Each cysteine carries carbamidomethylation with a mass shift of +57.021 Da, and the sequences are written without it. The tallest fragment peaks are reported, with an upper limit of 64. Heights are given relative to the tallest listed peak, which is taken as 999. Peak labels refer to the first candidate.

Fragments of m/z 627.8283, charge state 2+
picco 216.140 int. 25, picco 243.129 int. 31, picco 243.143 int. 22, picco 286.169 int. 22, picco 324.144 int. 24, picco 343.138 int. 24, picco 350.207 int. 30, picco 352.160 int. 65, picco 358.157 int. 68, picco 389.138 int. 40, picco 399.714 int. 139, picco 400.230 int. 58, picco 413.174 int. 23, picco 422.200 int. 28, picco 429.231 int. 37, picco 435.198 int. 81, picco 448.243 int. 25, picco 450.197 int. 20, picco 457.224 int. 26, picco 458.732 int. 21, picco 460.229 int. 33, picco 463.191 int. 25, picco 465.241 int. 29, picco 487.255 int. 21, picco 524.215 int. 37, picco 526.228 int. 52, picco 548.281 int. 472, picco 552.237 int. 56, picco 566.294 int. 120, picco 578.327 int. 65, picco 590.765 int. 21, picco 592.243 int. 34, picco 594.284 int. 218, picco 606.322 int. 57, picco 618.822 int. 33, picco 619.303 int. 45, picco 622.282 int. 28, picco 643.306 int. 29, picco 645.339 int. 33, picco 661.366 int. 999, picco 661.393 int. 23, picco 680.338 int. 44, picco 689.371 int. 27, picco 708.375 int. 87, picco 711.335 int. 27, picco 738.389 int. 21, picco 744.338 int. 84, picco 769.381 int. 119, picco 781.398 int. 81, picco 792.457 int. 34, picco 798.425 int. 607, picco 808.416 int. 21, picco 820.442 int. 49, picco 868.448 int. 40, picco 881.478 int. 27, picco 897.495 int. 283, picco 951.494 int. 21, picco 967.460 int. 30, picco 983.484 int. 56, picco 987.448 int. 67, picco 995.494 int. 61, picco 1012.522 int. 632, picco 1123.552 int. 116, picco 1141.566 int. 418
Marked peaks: y3 = 435.198, y4 = 548.281, y5 = 661.366, y6 = 798.425, y6++ = 399.714, y7 = 897.495, y8 = 1012.522, y9 = 1141.566, b2 = 243.129, b3 = 358.157, b4 = 457.224, b5 = 594.284, b7 = 820.442, b8 = 951.494, y6-NH3 = 781.398, y8-NH3 = 995.494, y9-H2O = 1123.552, a4 = 429.231, a7 = 792.457, p-H2O++ = 618.822, p-NH3++ = 619.303, internal DVH = 352.160, internal DVHL = 465.241, internal LLME = 487.255
Top hit: IEDVHLLMER
Confidence in the match: almost certain
Other candidates: none in contention
Modified residues: none
Elemental formula: C54H91N15O17S
Monoisotopic mass: 1253.6438 Da
Precursor error: -1.4 ppm
Backbone bonds with an ion: 8 of 9
Observed mass: 1253.642 Da
Order not fixed by the main ion series: E9-R10
Probably mixed in: AAMDVYMTQVK, 2+, precursor 628.80. Ions: y5 = 606.322, y6 = 769.381, y7 = 868.448, y8 = 983.484

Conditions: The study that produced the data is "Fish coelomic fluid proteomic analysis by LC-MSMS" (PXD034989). Enzyme: trypsin. Mass spectrometer: timsTOF Pro.